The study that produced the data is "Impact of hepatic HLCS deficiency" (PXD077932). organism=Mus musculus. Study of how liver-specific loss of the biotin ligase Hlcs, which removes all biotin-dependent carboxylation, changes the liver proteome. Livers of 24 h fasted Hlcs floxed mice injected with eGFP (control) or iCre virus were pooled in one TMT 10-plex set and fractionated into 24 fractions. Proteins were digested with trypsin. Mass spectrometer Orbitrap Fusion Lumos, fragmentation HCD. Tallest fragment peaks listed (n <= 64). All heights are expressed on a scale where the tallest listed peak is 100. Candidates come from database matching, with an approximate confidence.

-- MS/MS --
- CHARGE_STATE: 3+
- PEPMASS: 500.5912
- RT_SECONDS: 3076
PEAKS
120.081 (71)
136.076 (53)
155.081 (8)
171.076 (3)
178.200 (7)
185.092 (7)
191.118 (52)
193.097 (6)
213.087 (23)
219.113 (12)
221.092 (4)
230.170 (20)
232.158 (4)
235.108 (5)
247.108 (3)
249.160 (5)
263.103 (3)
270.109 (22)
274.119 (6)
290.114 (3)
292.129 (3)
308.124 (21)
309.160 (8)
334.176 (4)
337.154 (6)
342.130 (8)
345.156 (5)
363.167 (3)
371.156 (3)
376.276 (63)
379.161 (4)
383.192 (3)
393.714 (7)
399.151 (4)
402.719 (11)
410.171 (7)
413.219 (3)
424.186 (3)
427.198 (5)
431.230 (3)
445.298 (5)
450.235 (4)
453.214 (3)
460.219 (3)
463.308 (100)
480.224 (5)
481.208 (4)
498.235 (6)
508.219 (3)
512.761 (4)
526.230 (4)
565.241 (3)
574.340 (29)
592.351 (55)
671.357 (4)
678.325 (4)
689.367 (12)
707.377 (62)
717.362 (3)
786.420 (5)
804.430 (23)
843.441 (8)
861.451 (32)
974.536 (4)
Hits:
#1 AFSGYLGPDESK[TMT6plex] (confident, 99%)
PTMs: a TMT 6/10/11-plex tag on K12
Precursor mass error: +0.7 ppm
Bonds covered: 9 of 11
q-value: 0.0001
Species: Mus musculus
Observed mass: 1498.752 Da
Annotation:
ion	m/z
imm F	120.08
imm Y	136.08
int GP	155.08
int PD-CO	185.09
a2	191.12
int GY-CO	193.10
int PD	213.09
b2	219.11
int GY	221.09
cleaved tag	230.17
y2 2+	232.16
int FS	235.11
int GPD	270.11
int FSG-H2O	274.12
int SGY-H2O	290.11
int FSG	292.13
int SGY	308.12
int GYL	334.18
int PDE	342.13
b4-H2O	345.16
b4	363.17
y1	376.28
int LGPD	383.19
y5-H2O 2+	393.71
int GPDE	399.15
y5 2+	402.72
y6 2+	431.23
y2-H2O	445.30
y2	463.31
a5	498.24
b5-H2O	508.22
b5	526.23
y3-H2O	574.34
y3	592.35
b7-H2O	678.33
y4-H2O	689.37
y4	707.38
y5-H2O	786.42
y5	804.43
y6-H2O	843.44
y6	861.45
y7	974.54